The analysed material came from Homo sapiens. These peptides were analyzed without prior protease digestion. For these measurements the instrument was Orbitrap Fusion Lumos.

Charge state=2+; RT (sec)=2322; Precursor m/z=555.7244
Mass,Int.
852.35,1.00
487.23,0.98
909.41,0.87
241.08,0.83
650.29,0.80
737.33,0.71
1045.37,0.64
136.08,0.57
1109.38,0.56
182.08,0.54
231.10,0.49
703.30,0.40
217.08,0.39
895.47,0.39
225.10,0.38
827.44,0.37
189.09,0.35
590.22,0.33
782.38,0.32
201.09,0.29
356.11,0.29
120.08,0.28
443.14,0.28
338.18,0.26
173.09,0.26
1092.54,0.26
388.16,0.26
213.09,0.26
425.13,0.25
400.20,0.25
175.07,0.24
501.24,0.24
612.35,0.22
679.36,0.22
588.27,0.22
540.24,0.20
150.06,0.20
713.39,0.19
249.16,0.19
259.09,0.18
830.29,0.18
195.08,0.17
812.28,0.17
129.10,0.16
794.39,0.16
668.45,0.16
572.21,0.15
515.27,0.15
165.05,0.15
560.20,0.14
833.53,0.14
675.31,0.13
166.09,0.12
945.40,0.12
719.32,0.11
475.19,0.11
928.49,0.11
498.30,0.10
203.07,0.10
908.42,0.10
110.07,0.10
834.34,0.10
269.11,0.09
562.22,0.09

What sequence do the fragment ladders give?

A precursor at m/z 555.7244 with charge 2+ means a neutral mass of 1109.434 Da.

y-ion ladder, read starting at the C-terminus, from H2O plus a proton (19.018):
y1 150.06: +131.04 = M
y3 400.20: +250.14 = a gap that fits H + L/I (order open)
y4 487.23: +87.03 = S
y5 650.29: +163.06 = Y
y6 737.33: +87.04 = S
y7 852.35: +115.02 = D
Remainder from the last y ion to MH+: 258.09 = a mass that would fit E + E

Reading, N- to C-terminus: <gap 258.09>DSYS<gap 250.14>M (unresolved stretches are given as masses).

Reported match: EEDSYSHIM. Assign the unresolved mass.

258.09 = EE (calculated 258.085)
250.14 = HI (calculated 250.143)
The whole peptide comes to 1109.434 Da, against 1109.434 measured.

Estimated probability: 99%
Fragment annotation: 852.35: y7+, 487.23: y4+, 241.08: b2-H2O+, 650.29: y5+, 737.33: y6+, 136.08: Imm-Y, 231.10: a2+, 356.11: b3-H2O+, 443.14: b4-H2O+, 338.18: internal-SHI, 388.16: internal-YSH, 400.20: y3+, 501.24: internal-YSHI, 150.06: y1+, 259.09: b2+, 830.29: b7-H2O+, 719.32: y6-H2O+, 475.19: internal-SYSH, 110.07: Imm-H, 834.34: y7-H2O+